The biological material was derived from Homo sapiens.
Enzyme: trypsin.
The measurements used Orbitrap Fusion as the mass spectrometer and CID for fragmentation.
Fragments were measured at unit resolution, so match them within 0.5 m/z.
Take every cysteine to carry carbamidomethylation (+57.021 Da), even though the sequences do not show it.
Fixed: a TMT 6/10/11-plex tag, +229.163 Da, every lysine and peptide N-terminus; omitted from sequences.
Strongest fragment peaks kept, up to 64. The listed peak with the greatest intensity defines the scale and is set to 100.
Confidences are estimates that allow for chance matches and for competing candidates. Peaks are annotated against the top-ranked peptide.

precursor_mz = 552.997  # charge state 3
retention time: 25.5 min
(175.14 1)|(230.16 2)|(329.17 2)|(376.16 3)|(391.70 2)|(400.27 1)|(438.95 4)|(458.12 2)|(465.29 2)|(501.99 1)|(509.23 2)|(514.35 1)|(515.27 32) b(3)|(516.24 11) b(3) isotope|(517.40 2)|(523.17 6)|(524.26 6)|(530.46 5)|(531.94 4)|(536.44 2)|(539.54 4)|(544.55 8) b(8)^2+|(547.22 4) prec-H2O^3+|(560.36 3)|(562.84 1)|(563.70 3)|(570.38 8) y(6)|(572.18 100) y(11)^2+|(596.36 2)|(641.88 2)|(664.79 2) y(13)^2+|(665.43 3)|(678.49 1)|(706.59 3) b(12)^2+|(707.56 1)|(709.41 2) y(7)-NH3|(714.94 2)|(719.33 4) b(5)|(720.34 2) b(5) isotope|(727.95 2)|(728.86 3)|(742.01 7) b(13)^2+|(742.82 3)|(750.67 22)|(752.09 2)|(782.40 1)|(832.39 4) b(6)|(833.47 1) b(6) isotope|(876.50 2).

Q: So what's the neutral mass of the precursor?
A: 1655.969 Da, calculated as (m/z − 1.00728) × 3.

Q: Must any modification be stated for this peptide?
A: The answer is no.

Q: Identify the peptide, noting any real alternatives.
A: VADFGLVRPLGGAR - 0.99

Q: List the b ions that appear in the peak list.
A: b3, b5, b6, b8, b12 and b13.

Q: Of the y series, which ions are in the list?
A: y6, y11 and y13.

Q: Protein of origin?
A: Non-receptor tyrosine-protein kinase TNK1 (TNK1, Q13470), residues 261 to 274.